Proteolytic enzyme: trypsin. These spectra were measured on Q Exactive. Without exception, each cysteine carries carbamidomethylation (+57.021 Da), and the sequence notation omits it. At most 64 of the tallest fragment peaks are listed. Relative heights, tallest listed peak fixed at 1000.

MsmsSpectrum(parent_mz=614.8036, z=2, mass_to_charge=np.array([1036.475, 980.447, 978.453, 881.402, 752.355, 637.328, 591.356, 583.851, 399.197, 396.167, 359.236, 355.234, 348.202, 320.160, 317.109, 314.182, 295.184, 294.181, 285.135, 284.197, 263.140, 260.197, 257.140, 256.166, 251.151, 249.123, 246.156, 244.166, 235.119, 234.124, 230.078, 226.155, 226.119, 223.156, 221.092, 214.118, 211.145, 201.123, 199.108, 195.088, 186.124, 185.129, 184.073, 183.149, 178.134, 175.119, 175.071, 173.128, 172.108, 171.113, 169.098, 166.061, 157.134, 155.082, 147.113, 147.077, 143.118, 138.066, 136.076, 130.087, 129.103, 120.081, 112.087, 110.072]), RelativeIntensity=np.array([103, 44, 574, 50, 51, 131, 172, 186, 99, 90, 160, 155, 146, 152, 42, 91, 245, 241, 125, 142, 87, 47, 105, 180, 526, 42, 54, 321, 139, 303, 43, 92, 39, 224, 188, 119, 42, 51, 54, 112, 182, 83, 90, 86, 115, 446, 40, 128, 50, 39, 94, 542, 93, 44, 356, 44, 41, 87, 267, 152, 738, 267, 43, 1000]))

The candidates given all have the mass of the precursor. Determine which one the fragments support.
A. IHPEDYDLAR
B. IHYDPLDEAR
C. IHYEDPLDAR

A, that is, IHPEDYDLAR. Matched b and y ions per candidate: 9 for A, 4 for B and 4 for C.

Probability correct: 99%
Peak labels: 110.072: H immonium, 112.087: R-NH3 immonium, 136.076: Y immonium, 175.119: y1+, 223.156: a2+, 246.156: y2+, 251.151: b2+, 348.202: b3+, 359.236: y3+, 637.328: y5+, 752.355: y6+, 881.402: y7+, 978.453: y8+, 1036.475: b9-H2O+